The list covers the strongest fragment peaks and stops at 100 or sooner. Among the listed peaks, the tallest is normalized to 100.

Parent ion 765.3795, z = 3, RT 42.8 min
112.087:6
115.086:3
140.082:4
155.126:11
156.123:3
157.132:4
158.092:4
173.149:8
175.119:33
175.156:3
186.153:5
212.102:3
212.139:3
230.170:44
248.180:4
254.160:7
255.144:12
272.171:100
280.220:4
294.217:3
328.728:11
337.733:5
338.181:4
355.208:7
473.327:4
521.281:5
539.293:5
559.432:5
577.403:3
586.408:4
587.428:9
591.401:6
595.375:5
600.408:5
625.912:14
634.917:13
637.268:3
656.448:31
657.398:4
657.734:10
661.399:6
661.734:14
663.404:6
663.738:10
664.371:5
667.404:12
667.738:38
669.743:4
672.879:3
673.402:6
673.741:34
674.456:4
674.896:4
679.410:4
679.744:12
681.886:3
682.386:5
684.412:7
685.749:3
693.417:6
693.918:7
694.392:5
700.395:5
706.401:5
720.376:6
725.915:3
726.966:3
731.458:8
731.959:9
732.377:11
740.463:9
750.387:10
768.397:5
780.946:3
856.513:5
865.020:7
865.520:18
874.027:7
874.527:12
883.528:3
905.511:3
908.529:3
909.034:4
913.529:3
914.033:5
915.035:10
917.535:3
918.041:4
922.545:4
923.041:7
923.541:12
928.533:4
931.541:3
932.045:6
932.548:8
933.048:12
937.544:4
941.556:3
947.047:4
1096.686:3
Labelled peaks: 112.087 is imm. R-NH3 | 158.092 is y1-NH3+ | 175.119 is y1+ | 230.170 is intact tag | 254.160 is y2-H2O+ | 255.144 is y2-NH3+ | 272.171 is y2+ | 294.217 is b1++ | 328.728 is b2-H3PO4++ | 355.208 is y3-H3PO4+ | 539.293 is y5-H3PO4+ | 559.432 is a1+ | 587.428 is b1+ | 591.401 is b5-H3PO4++ | 637.268 is y5+ | 656.448 is b2-H3PO4+ | 674.896 is b6-H3PO4++ | 750.387 is y7-H3PO4+
Proposed peptides: {"[+229.1629]-K[+229.1629]S[+79.9663]PAK[+229.1629]S[+79.9663]PNPST[+79.9663]PR": "95%"}
Error: -3.3 ppm
Intensity explained: 35%
Organism: Homo sapiens
Measured neutral mass: 2293.117 Da

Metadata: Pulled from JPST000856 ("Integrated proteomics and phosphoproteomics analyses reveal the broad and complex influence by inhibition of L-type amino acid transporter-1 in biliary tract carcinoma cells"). The sample analysed here came from Homo sapiens. Conditions of this sample: strain: HuCCT1; material: biliary tract cancer cells; extract: IMAC phosphopeptide enrichment. The protease here was trypsin. Spectra were acquired on Q Exactive.